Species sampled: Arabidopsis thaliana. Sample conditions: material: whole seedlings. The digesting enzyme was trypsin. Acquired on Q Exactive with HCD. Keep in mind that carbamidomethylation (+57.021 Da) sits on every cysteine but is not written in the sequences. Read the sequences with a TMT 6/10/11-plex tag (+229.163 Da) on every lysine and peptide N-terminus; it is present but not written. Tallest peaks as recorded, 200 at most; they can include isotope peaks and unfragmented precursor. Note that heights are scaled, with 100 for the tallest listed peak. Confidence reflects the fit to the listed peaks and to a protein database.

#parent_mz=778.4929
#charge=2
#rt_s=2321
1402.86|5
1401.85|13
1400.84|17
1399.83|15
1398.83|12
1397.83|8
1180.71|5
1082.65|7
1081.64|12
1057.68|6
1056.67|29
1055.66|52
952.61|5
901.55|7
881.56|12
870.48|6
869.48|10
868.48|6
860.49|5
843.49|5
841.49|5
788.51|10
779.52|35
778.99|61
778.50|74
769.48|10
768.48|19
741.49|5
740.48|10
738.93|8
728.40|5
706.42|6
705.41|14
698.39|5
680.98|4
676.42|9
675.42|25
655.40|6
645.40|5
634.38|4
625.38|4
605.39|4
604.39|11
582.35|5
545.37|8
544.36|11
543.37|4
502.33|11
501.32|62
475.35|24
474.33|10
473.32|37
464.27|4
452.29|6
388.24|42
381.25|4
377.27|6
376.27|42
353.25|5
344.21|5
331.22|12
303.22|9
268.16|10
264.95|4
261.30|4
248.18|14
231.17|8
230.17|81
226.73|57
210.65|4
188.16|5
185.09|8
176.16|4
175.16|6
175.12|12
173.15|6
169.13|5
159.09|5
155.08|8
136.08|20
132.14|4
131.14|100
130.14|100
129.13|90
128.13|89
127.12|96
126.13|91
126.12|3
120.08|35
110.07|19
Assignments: y1 +K at 376.27; y2 +V at 475.35; y3 +E at 604.39; y4 +A at 675.42; y5 +I at 788.51; y8 +PGL at 1055.66; b1 +T at 331.22; b2 +G at 388.24; b3 +L at 501.32; b5 +PG at 655.40; b6 +L at 768.48; b7 +I at 881.56; b8 +A at 952.61; b9 +E at 1081.64; b10 +V at 1180.71; a1 at 303.22; a3 at 473.32; a6 at 740.48; precursor^2 at 778.50; internal-PG at 155.08; internal-GLP at 268.16; internal-LPGL at 381.25; internal-PGLIA at 452.29; whole tag at 230.17; reporter at 126.12; reporter at 126.13; reporter at 127.12; reporter at 128.13; reporter at 129.13; reporter at 130.14; reporter at 131.14; reporter isotope at 132.14; whole tag isotope at 231.17; y1 isotope at 377.27; a3 isotope at 474.33; b3 isotope at 502.33; y3 isotope at 605.39; y4 isotope at 676.42; a6 isotope at 741.49; b6 isotope at 769.48; precursor^2 isotope at 778.99; y8 isotope at 1056.67; y8 2nd isotope at 1057.68; b9 isotope at 1082.65
ID: TGLPGLIAEVK
Reliability: 99%
Next best: none
Mods: only the fixed ones; Theoretical neutral mass: 1554.9751 Da; Precursor mass error: -2.5 ppm; Matched intensity: 74%; Backbone bonds with an ion: 9 of 10; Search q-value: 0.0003; Precursor neutral mass: 1554.971 Da; Residues the ladder does not order: P4-G5